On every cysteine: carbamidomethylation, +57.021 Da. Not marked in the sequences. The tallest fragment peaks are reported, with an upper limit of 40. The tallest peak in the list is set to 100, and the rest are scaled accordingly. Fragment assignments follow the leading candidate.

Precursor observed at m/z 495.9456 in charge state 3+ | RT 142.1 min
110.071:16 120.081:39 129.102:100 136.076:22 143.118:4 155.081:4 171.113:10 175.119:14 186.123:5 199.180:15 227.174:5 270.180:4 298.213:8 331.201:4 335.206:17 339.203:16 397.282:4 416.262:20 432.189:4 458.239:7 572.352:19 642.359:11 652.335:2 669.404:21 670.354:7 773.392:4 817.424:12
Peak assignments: y1 at 175.119 | y4 at 416.262 | y6 at 572.352 | y7 at 669.404 | y7++ at 335.206 | b6 at 670.354 | b7 at 817.424 | b6-H2O at 652.335 | a6 at 642.359 | Imm-F at 120.081
First choice: EADRVVFPGVGAIR
Chance of being right: 90%
Not ruled out: none
Chemical formula: C66H108N20O19
Monoisotopic mass: 1484.8100 Da
Precursor error: +3.4 ppm
Matched intensity: 41%
Bond coverage: 5 of 13
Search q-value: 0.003
From protein: Imidazole glycerol phosphate synthase subunit HisH (hisH, Q88R44)
Precursor neutral mass: 1484.815 Da
Residues the ladder does not order: E1-V6, G9-V10, G11-I13

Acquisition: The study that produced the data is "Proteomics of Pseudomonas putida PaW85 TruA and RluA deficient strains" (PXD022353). The sample under study is from Pseudomonas putida KT2440. Conditions of this sample: strain: PaW85 (KT2440 isogenic); material: whole cells; genotype: truA deletion; medium: M9 glucose + casamino acids; time: mid-log phase. Protease for the digest: trypsin. Instrument | LTQ Orbitrap XL.